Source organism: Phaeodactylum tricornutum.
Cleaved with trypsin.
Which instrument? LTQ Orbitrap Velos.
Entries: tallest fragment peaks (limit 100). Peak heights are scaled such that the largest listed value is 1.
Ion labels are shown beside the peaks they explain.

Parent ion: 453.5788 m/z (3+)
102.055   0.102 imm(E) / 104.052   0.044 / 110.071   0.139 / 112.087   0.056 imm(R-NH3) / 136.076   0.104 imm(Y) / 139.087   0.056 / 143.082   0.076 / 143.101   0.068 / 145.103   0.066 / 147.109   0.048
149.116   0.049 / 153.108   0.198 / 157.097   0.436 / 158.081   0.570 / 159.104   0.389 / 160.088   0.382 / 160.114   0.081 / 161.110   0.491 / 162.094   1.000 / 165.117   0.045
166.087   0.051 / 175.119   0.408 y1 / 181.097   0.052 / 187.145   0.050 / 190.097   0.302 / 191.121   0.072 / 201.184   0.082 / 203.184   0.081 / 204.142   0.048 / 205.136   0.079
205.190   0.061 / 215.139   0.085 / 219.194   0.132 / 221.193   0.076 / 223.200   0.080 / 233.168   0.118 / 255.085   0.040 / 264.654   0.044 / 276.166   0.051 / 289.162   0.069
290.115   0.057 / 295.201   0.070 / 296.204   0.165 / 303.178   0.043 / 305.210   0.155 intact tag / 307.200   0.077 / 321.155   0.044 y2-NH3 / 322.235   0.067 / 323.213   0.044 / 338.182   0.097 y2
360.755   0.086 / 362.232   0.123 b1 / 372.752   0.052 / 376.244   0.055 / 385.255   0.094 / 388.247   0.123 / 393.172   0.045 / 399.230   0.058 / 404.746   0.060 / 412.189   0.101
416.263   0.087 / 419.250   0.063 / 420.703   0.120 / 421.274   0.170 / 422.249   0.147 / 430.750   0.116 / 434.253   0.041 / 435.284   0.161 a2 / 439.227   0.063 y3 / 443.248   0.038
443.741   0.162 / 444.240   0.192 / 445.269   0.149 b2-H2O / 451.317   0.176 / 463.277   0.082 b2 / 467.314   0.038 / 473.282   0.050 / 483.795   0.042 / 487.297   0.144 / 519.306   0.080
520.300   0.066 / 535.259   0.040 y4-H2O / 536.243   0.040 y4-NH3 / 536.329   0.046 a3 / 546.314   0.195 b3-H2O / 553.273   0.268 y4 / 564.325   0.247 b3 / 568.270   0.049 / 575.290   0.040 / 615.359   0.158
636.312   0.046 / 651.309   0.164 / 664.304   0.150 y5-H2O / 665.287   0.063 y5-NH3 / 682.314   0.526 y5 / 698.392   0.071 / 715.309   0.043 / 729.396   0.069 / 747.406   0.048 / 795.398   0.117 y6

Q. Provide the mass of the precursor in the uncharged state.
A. 1357.715 Da, from (m/z − 1.00728) × 3.

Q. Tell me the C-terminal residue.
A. Arginine [R].

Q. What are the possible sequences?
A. [iTRAQ8plex]-GTTIENTYR 0.99

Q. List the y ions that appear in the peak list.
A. y1, y2, y3, y4, y5 and y6.

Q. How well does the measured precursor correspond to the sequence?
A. Calculated m/z: 453.5788; error: +0.1 ppm.

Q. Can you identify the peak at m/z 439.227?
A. The peak at m/z 439.227 is y3: the last 3 residues (TYR), charge 1+.

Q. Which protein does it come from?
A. Translation elongation factor KOW-like domain-containing protein (PTTT1_LOCUS33227, A0A8J9X6R6), residues 87 to 95.